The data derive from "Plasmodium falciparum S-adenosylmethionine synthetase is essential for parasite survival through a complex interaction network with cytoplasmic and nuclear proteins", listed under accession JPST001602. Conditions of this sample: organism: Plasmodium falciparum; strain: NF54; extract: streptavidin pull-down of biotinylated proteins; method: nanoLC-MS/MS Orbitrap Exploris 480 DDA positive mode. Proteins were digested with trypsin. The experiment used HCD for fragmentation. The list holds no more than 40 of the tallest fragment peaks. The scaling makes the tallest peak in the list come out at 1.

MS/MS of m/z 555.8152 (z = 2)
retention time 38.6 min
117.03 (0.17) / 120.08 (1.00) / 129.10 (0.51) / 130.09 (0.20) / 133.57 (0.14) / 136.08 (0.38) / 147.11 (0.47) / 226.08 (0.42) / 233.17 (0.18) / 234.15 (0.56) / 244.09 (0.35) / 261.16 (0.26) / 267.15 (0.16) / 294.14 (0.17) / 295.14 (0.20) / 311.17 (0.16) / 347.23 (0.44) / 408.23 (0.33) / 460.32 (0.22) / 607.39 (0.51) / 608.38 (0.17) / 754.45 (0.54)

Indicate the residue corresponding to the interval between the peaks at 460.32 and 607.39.
The gap equals 147.07 and corresponds to phenylalanine (F), which has a residue mass of 147.07.

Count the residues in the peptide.
Length: 9 residues.

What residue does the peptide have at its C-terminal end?
Lysine, K.

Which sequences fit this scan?
1. FLENFILSK (0.99)

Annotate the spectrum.
* 120.08 = imm(F)
* 234.15 = y2
* 607.39 = y5
* 129.10 = y1-H2O
* 147.11 = y1
* 347.23 = y3
* 226.08 = internal-EN-H2O
* 244.09 = internal-EN
* 261.16 = b2
* 460.32 = y4
* 130.09 = y1-NH3
* 233.17 = a2

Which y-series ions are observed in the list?
y1, y2, y3, y4 and y5.

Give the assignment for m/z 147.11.
For m/z 147.11, the assignment is y1: the last residue (K), charge 1+.

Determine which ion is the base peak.
m/z 120.08 is labelled imm(F), which refers to the immonium ion of phenylalanine.